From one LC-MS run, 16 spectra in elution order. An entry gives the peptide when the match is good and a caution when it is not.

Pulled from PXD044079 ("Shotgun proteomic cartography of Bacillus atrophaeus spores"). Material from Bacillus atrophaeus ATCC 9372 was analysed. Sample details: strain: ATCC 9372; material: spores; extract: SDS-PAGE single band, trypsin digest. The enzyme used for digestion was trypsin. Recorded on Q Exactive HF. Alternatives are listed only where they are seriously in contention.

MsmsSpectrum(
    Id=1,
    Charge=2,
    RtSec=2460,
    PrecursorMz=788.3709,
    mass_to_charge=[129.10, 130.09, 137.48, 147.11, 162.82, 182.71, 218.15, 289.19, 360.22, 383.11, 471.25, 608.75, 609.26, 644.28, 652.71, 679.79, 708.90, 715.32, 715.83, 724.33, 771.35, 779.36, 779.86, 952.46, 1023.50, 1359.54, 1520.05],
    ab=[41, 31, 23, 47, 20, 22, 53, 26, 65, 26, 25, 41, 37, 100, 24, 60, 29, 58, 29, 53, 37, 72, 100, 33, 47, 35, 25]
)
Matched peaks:
147.11 → y1
218.15 → y2
289.19 → y3
360.22 → y4
952.46 → y9
1023.50 → y10
608.75 → b11++
644.28 → b12++
679.79 → b13++
715.32 → b14++
129.10 → y1-H2O
130.09 → y1-NH3
471.25 → y5-H2O
779.36 → prec-H2O++
779.86 → prec-NH3++
Suggested sequence: ASQEHAEQAIEAAAK with a sodium ion in place of a proton (+21.982 Da); the site is not settled [40%]

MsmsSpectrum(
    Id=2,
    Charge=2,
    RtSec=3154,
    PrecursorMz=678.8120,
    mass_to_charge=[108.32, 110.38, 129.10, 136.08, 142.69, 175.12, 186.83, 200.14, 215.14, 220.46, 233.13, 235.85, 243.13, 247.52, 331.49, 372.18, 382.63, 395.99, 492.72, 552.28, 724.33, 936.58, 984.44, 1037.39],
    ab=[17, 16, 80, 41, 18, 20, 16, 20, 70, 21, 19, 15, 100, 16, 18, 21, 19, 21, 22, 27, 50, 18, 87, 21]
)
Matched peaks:
552.28 → y5
724.33 → y7
984.44 → y9
492.72 → y9++
243.13 → b2
372.18 → b3
129.10 → y1-H2O
215.14 → a2
136.08 → immonium Y
Suggested sequence: LEEPYGDANGYK with an M+1 precursor [85%]

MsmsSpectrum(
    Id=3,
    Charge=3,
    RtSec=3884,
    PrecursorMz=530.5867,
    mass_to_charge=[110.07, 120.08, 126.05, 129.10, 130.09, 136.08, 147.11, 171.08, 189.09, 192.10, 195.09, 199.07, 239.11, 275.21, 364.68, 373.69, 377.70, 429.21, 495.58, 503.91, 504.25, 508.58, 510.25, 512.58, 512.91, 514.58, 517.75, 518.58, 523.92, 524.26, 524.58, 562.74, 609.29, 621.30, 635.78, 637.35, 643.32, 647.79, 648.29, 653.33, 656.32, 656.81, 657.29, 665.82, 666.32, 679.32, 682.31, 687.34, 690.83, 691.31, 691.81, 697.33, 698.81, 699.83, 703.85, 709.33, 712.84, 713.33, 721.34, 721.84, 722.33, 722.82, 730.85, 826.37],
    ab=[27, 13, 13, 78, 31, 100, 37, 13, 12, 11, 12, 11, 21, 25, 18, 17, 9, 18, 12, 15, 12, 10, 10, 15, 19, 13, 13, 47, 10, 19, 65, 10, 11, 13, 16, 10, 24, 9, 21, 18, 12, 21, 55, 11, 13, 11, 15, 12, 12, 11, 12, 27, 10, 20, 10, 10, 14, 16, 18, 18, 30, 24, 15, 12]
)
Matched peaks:
147.11 → y1
609.29 → y10++
687.34 → y12++
730.85 → y13++
722.33 → b13++
129.10 → y1-H2O
130.09 → y1-NH3
429.21 → y7-H2O++
721.84 → y13-H2O++
199.07 → b2-H2O
697.33 → b7-H2O
562.74 → b10-H2O++
713.33 → b13-H2O++
189.09 → a2
524.58 → prec-H2O+++
120.08 → immonium F
Suggested sequence: ESGVARDELFITSK and a calcium ion in place of two protons (+37.947 Da), position not fixed by the fragments [40%]

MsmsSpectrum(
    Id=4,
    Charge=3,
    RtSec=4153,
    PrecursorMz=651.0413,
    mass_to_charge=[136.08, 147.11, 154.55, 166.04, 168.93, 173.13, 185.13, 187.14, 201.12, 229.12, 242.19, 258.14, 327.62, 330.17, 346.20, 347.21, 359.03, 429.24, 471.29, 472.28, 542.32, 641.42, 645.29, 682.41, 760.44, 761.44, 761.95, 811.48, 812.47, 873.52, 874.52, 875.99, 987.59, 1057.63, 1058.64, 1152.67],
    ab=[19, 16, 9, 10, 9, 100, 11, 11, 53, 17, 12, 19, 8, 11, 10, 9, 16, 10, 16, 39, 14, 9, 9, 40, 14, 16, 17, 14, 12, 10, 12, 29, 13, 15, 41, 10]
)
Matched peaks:
147.11 → y1
472.28 → y4
682.41 → y6
1152.67 → y10
761.95 → y13++
811.48 → y14++
875.99 → y15++
201.12 → b2
330.17 → b3
429.24 → b4
542.32 → b5
258.14 → y2-H2O
173.13 → a2
229.12 → int VE
242.19 → int LK
Suggested sequence: TVEVLKQ[Deamidated]DLNKPLPVEK [75%]; else TVEVLKQDLN[Deamidated]KPLPVEK [20%]
The peaks do not settle the modification site.

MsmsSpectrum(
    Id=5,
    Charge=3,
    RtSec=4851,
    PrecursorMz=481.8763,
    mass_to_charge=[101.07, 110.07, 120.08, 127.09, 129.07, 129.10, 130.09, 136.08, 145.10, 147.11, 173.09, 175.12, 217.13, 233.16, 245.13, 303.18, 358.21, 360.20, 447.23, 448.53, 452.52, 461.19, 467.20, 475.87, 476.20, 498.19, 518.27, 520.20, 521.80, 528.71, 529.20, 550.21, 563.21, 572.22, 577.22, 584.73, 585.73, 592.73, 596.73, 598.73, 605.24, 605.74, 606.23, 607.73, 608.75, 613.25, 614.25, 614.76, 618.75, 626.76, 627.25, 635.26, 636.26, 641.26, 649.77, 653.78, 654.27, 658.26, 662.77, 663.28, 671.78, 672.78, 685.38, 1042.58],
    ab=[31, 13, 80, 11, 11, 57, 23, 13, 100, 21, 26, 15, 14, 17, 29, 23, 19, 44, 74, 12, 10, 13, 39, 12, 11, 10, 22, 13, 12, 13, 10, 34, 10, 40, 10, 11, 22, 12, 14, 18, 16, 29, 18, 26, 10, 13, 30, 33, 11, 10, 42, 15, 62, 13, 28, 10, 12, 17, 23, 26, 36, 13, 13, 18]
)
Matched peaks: no assignments
Suggested sequence: unidentified

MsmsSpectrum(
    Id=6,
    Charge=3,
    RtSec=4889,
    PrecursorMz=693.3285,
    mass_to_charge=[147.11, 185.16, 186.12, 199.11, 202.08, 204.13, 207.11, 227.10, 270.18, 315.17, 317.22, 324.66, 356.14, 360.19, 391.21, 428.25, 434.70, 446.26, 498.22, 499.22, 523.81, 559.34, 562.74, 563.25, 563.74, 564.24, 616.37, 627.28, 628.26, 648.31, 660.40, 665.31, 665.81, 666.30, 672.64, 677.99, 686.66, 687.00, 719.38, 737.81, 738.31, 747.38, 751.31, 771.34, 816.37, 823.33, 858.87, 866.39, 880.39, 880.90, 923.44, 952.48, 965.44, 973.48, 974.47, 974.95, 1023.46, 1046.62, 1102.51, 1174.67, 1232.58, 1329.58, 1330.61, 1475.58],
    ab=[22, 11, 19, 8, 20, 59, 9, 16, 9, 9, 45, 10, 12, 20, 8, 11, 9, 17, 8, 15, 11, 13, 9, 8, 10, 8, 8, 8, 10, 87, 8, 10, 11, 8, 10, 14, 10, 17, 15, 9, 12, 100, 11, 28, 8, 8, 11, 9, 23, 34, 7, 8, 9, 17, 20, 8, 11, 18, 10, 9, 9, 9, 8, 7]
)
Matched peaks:
147.11 → y1
204.13 → y2
317.22 → y3
446.26 → y4
559.34 → y5
660.40 → y6
952.48 → y8
666.30 → y11++
391.21 → b3
648.31 → b5
324.66 → b5++
747.38 → b6
973.48 → b8
563.74 → b9++
628.26 → b10++
186.12 → y2-H2O
428.25 → y4-H2O
771.34 → y13-H2O++
751.31 → b12-H2O++
207.11 → a2
719.38 → a6
199.11 → int PE-CO
227.10 → int PE
Suggested sequence: SFRQEVPEEEYTIELGK and an aluminium ion in place of three protons (+23.958 Da), position not fixed by the fragments [90%]

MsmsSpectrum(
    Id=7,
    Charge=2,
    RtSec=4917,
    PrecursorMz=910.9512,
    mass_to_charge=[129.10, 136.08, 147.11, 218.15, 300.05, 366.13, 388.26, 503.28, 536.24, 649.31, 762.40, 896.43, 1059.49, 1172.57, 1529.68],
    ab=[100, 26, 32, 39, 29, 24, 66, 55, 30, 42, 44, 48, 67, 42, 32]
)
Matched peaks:
147.11 → y1
218.15 → y2
388.26 → y4
503.28 → y5
896.43 → y8
1059.49 → y9
1172.57 → y10
536.24 → b4
649.31 → b5
762.40 → b6
129.10 → y1-H2O
136.08 → immonium Y
Suggested sequence: KYDEILYETYN[Deamidated]GIAK [99%]

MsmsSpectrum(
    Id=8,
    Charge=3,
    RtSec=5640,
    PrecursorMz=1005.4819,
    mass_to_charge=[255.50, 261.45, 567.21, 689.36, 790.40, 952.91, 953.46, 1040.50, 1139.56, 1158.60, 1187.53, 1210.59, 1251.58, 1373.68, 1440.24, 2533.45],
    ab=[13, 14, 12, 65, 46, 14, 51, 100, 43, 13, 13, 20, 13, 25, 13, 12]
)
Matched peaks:
689.36 → y7
790.40 → y8
953.46 → y9
1040.50 → y10
1139.56 → y11
1210.59 → y12
1373.68 → y13
1251.58 → b13
Suggested sequence: GMKGAEATITGAYDTTAYAVSYTPTTGGTR with an M+2 precursor [90%]

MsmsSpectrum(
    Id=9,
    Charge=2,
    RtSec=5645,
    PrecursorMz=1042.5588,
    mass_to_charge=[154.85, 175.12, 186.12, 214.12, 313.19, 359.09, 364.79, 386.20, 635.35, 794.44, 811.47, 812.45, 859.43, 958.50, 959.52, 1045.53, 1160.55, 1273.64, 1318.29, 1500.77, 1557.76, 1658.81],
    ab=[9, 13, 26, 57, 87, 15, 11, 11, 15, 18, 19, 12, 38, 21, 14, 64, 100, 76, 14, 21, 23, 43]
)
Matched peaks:
175.12 → y1
859.43 → y9
958.50 → y10
1045.53 → y11
1160.55 → y12
1273.64 → y13
1500.77 → y15
214.12 → b2
313.19 → b3
811.47 → b8
794.44 → b8-NH3
186.12 → a2
386.20 → int ITGN
Suggested sequence: NVVITGNIIN[Deamidated]SVGGSNQAGIR [90%]

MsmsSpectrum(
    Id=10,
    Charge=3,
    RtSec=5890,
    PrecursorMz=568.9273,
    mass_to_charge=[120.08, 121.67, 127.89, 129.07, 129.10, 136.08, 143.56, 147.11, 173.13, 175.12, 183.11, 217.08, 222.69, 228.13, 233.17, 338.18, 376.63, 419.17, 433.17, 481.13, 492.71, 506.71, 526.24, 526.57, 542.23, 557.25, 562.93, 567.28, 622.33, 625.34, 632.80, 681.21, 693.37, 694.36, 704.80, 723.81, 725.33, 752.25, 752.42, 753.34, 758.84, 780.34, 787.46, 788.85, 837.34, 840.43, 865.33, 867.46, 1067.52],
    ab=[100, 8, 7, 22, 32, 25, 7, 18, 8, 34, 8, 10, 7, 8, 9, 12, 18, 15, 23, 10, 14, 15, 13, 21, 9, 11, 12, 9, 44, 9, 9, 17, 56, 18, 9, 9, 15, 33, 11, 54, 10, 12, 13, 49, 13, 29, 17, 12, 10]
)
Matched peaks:
175.12 → y1
338.18 → y2
622.33 → y5
693.37 → y6
840.43 → y7
753.34 → y14++
788.85 → y15++
526.24 → y15+++
129.07 → b2
481.13 → b6
681.21 → b8
752.25 → b9
865.33 → b10
780.34 → y15-NH3++
837.34 → a10
562.93 → prec-H2O+++
228.13 → int NL
120.08 → immonium F
136.08 → immonium Y
526.57 → y15+++ iso1
Suggested sequence: GAAGGEEAALFAGNLYR plus a calcium ion in place of two protons (+37.947 Da), site not determined [90%]

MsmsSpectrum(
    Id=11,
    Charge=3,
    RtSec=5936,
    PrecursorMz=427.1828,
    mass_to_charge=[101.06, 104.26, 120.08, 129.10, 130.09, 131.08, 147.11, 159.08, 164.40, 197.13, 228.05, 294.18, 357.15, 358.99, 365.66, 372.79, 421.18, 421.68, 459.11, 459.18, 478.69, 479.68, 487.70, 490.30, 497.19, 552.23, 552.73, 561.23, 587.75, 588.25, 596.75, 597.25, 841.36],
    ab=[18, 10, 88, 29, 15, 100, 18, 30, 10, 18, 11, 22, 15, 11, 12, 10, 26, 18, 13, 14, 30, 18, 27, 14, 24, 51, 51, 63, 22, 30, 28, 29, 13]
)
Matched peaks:
147.11 → y1
294.18 → y2
197.13 → y3++
490.30 → y4
487.70 → y8++
561.23 → y9++
596.75 → y10++
159.08 → b2
129.10 → y1-H2O
130.09 → y1-NH3
478.69 → y8-H2O++
552.23 → y9-H2O++
552.73 → y9-NH3++
587.75 → y10-H2O++
588.25 → y10-NH3++
131.08 → a2
421.18 → prec-H2O+++
120.08 → immonium F
597.25 → y10++ iso1
Suggested sequence: SAFDEAMPVFK with a calcium ion in place of two protons (+37.947 Da) (unlocalised) [90%]

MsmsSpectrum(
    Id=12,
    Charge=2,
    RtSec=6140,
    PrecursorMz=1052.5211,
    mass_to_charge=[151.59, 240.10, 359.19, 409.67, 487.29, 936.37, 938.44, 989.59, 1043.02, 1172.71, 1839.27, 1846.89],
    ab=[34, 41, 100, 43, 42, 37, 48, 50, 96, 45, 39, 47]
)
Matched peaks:
359.19 → y3
487.29 → y4
1172.71 → y10
240.10 → b2-NH3
1043.02 → prec-NH3++
Suggested sequence: QQDEDDAQLALQFIKPDK with an M+2 precursor [20%]; else QQDEDDAQ[Deamidated]LALQFIKPDK with an M+1 precursor [15%]; else Q[Deamidated]QDEDDAQLALQFIKPDK with an M+1 precursor [10%]; else QQ[Deamidated]DEDDAQLALQFIKPDK with an M+1 precursor [10%]
The extra dalton could be deamidation or an isotope peak.

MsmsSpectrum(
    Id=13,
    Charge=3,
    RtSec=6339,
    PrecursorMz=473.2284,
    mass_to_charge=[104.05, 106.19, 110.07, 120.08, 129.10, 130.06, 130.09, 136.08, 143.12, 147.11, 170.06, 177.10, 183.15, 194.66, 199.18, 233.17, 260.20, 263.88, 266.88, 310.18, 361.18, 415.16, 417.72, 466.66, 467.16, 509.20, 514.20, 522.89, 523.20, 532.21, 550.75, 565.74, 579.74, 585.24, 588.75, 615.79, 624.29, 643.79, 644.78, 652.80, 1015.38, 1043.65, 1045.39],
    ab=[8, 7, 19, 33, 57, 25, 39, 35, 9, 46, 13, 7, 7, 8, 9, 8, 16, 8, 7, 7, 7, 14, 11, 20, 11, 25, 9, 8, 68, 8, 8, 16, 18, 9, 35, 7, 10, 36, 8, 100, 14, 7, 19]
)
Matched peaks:
147.11 → y1
260.20 → y2
550.75 → y10++
624.29 → y11++
652.80 → y12++
1045.39 → b10
129.10 → y1-H2O
130.09 → y1-NH3
643.79 → y12-H2O++
143.12 → a2
361.18 → int GFVG
104.05 → immonium M
120.08 → immonium F
Suggested sequence: IGFVGGMESELIK + a calcium ion in place of two protons (+37.947 Da) (site open) [90%]

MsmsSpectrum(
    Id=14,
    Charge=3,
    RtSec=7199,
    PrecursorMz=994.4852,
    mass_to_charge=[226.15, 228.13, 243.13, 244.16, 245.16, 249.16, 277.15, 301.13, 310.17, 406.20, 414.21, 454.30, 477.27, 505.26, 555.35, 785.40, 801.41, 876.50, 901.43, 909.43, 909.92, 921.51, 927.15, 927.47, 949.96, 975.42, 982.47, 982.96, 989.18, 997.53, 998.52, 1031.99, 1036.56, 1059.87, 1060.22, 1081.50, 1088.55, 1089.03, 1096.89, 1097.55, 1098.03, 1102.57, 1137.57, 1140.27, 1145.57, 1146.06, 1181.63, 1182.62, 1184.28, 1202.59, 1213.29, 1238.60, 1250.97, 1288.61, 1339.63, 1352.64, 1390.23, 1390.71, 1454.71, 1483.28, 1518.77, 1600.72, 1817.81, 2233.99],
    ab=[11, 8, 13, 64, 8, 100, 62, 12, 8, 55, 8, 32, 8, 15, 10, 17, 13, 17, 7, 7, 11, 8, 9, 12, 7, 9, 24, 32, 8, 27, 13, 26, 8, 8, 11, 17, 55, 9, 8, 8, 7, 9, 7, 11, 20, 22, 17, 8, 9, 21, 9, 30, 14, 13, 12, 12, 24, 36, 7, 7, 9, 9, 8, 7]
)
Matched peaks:
244.16 → y2
454.30 → y4
555.35 → y5
876.50 → y8
1088.55 → y10
1202.59 → y11
1454.71 → y13
1817.81 → y16
909.43 → y16++
982.96 → y17++
1089.03 → y19++
1146.06 → y20++
1288.61 → y22++
277.15 → b2
406.20 → b3
505.26 → b4
226.15 → y2-H2O
901.43 → b7-NH3
249.16 → a2
477.27 → a4
228.13 → int NL
243.13 → int LE
301.13 → int WN
414.21 → int WNL
Suggested sequence: YLEVWNLVFSEFN[Deamidated]HNPDGTYTPLPK [50%]; else YLEVWNLVFSEFNHNPDGTYTPLPK with an M+1 precursor [30%]; else YLEVWN[Deamidated]LVFSEFNHNPDGTYTPLPK [5%]

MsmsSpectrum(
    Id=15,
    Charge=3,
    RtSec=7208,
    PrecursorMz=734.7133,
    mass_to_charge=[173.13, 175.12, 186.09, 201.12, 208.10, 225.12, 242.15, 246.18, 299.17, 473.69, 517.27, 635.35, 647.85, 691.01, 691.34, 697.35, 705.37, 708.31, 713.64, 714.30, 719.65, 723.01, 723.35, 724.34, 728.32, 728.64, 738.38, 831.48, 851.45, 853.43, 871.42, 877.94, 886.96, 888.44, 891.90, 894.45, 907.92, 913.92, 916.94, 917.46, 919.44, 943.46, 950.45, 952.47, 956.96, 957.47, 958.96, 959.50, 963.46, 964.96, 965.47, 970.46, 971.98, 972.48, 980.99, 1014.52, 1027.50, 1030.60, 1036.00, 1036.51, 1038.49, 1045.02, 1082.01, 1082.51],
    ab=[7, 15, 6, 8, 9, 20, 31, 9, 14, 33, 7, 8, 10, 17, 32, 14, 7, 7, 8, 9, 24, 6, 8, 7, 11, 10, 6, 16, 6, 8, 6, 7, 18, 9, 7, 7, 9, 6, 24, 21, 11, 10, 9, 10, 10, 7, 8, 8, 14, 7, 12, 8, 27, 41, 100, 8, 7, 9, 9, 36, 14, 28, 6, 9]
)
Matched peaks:
246.18 → y2
831.48 → y9
1030.60 → y11
705.37 → y14++
886.96 → y17++
952.47 → y18++
980.99 → y19++
1045.02 → y20++
242.15 → b2
299.17 → b3
877.94 → y17-H2O++
943.46 → y18-H2O++
971.98 → y19-H2O++
972.48 → y19-NH3++
1036.00 → y20-H2O++
1036.51 → y20-NH3++
225.12 → b2-NH3
173.13 → int LS-CO
186.09 → int QG
201.12 → int LS
Suggested sequence: IQGMSYLDILAQGGGILSTVK plus a potassium ion in place of a proton (+37.956 Da), site not determined [40%]

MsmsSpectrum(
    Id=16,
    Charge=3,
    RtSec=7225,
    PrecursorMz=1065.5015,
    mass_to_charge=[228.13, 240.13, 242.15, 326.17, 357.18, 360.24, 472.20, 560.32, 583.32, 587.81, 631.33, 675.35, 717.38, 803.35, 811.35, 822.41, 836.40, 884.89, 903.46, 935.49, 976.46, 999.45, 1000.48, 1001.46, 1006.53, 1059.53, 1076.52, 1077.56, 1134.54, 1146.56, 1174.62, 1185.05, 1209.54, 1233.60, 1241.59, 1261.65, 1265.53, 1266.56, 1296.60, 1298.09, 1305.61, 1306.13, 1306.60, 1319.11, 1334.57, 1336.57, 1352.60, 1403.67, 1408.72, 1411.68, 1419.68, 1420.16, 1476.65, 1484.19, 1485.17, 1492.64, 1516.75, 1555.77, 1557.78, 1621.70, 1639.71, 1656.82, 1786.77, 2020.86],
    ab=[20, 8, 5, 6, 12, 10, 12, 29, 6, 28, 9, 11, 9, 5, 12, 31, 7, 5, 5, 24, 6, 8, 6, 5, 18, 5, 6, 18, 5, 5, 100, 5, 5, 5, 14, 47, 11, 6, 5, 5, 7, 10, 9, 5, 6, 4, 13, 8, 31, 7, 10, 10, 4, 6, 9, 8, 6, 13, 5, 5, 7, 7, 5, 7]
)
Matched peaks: no assignments
Suggested sequence: no peptide assigned